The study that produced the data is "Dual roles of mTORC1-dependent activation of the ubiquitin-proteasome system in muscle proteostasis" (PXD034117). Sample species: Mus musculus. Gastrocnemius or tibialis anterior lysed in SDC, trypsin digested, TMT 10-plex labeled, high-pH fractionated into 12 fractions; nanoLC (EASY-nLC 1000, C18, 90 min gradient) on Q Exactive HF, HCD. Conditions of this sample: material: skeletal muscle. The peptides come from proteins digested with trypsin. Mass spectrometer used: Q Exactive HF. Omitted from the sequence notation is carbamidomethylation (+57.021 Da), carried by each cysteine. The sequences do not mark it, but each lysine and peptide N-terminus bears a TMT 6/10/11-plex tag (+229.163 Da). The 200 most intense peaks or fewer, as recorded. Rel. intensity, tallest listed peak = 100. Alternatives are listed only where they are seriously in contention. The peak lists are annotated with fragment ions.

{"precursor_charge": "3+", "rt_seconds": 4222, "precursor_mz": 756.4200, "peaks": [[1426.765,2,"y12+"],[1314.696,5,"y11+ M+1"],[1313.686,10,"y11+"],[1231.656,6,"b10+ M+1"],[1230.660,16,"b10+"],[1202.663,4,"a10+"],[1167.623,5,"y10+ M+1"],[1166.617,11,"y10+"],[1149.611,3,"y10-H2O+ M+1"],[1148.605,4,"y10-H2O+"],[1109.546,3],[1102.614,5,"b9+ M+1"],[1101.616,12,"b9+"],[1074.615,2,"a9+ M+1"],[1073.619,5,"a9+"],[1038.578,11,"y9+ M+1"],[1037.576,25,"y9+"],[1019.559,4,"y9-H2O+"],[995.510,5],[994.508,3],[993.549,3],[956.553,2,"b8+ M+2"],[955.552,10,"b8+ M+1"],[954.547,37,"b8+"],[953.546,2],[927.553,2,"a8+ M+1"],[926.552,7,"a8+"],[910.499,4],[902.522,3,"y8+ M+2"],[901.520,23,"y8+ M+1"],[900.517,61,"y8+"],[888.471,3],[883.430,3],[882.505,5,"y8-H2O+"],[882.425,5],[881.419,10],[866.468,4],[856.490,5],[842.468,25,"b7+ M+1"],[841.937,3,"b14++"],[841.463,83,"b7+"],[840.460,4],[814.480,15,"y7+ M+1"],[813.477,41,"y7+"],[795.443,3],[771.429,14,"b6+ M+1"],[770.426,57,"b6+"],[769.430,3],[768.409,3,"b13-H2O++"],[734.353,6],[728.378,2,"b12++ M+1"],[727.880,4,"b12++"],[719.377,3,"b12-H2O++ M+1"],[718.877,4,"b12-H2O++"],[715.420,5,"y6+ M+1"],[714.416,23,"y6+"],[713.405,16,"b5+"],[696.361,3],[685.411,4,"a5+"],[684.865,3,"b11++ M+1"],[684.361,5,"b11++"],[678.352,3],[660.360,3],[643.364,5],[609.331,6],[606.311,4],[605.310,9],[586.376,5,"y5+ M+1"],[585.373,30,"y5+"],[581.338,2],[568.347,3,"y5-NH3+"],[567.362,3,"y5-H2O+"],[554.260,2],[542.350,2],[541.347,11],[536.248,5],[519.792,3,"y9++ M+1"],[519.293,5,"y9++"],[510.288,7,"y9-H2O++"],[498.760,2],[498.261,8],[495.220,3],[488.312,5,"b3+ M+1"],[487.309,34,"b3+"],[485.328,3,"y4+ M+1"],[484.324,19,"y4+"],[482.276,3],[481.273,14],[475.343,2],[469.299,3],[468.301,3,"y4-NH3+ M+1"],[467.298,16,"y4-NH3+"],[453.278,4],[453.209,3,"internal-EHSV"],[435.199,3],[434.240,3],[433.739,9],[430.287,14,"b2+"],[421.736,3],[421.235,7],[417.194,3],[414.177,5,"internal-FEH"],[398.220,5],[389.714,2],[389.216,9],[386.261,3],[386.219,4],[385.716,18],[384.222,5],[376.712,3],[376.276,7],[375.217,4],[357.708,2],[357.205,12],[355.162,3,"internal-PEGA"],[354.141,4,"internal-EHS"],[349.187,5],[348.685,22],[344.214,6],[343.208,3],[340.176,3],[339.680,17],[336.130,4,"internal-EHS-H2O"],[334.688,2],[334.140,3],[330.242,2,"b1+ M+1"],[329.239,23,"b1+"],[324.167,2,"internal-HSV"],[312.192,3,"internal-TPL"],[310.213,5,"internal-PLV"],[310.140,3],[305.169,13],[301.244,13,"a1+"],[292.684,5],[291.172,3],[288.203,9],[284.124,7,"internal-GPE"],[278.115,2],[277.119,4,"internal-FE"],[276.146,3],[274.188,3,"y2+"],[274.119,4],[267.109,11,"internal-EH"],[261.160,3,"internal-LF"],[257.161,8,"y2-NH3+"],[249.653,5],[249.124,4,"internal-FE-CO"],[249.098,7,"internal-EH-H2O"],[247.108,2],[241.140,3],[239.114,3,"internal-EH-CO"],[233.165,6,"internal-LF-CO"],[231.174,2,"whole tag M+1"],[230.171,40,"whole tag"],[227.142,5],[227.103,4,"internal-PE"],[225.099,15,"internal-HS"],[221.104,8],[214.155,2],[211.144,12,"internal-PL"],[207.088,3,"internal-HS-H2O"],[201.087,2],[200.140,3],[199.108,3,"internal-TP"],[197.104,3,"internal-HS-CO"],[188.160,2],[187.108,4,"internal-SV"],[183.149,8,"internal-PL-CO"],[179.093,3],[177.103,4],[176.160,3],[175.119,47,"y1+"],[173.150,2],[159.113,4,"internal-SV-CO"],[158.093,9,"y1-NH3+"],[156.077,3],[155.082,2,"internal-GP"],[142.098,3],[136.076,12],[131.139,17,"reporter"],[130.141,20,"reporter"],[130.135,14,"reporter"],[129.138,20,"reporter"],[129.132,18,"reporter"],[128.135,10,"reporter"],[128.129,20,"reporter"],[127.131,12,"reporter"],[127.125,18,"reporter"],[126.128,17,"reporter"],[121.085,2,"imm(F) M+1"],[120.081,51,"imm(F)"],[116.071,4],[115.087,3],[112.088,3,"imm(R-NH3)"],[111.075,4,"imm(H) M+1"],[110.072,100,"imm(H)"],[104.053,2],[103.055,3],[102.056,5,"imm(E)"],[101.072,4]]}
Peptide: VTGPEGALFEHSVETPLVR - 90%
Molecular formula: C99[13C]4H164N25[15N]O31 | Calculated monoisotopic mass: 2266.2160 Da | Precursor mass error: +9.8 ppm | Share of listed intensity explained: 75% | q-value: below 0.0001 | From protein: Gamma-sarcoglycan (Sgcg, P82348) | Species: Mus musculus | Measured neutral mass: 2266.238 Da